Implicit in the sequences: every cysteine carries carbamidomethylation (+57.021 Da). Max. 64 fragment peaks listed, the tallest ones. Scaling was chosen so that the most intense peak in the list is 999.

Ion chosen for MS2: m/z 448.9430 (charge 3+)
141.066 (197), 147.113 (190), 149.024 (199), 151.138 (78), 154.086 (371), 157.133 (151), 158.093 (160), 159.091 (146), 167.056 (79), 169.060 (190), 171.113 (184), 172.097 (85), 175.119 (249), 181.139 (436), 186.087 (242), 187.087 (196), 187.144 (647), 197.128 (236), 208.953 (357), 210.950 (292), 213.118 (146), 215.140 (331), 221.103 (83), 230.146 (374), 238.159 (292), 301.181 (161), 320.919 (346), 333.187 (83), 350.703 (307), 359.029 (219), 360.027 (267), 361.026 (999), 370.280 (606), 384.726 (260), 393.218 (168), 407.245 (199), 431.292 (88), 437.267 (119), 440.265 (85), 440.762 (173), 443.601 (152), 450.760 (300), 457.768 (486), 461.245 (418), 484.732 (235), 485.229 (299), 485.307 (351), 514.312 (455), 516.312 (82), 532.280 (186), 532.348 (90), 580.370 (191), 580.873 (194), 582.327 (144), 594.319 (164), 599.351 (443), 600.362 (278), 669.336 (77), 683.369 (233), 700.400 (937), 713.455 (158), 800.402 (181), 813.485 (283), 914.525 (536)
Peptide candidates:
- ANK(+4.03)ITITNDK(+4.03)GR(+6.02) (prob. 0.99)
Modified residues: a SILAC label on K3, a SILAC label on K10 and a heavy SILAC label on R12
Formula: C49[13C]6H91[2H]8N19O19
Calculated mass: 1343.8068 Da
Precursor error: +0.3 ppm
Matched intensity: 50%
Bonds covered: 10 of 11
Measured neutral mass: 1343.807 Da
Identified fragments: 158.093 (a2+); 169.060 (b2-NH3+); 181.139 (y1+); 186.087 (b2+); 187.144 (int. IT-CO); 197.128 (int. IT-H2O); 215.140 (int. IT); 238.159 (y2+); 301.181 (b3-NH3+); 350.703 (y6++); 370.280 (y3+); 407.245 (y7++); 431.292 (b4+); 457.768 (y8++); 485.307 (y4+); 514.312 (y9++); 580.370 (y10++); 580.873 (y10++ isotope); 582.327 (y5-NH3+); 599.351 (y5+); 600.362 (y5+ isotope); 683.369 (y6-NH3+); 700.400 (y6+); 813.485 (y7+); 914.525 (y8+)

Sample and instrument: The sample originates from Homo sapiens. The study looks for proteins that interact with KDF1 in differentiating skin keratinocytes. SILAC heavy-labelled keratinocytes expressing tagged KDF1 were mixed with light-labelled control cells after a calcium shift. Tandem affinity purification was followed by LC-MS/MS. Recorded for this sample: material: keratinocytes; treatment: calcium shift; time: 24 h after calcium shift; extract: tandem affinity purification (Ni-NTA and anti-HA); silac mix: heavy HA-His6-KDF1 transfected vs light control. The instrument in this experiment was Q Exactive.